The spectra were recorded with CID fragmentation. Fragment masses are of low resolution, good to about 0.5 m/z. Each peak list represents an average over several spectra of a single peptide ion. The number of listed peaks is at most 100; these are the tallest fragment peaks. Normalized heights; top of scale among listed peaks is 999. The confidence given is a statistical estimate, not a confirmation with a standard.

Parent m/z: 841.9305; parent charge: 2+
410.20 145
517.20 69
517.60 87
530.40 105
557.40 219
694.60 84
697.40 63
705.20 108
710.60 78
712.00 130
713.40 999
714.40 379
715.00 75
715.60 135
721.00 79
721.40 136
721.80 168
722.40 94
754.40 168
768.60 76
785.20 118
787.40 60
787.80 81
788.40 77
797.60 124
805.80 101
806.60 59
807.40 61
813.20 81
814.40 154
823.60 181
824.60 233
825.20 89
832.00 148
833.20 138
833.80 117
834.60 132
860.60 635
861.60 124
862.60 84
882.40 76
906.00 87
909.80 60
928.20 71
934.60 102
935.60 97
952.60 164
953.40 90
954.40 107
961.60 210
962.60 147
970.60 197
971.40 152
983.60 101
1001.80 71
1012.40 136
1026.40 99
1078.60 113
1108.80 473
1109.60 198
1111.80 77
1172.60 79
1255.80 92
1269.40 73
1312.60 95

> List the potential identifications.
EIQGFFTFPVDNLR (0.99)

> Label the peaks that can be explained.
410.20 is b4-H2O; 517.60 is y4; 557.40 is b5-H2O; 694.60 is a6; 713.40 is y6; 714.40 is y6 M+1; 721.00 is y12(2+); 768.60 is y13-H2O(2+); 823.60 is b7; 860.60 is y7; 861.60 is y7 M+1; 952.60 is b8-H2O; 953.40 is b8-H2O M+1; 961.60 is y8; 962.60 is y8 M+1; 970.60 is b8; 971.40 is b8 M+1; 1108.80 is y9; 1255.80 is y10; 1312.60 is y11

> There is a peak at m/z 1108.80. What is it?
The m/z 1108.80 peak is y9, meaning the last 9 residues (FTFPVDNLR), charge 1+.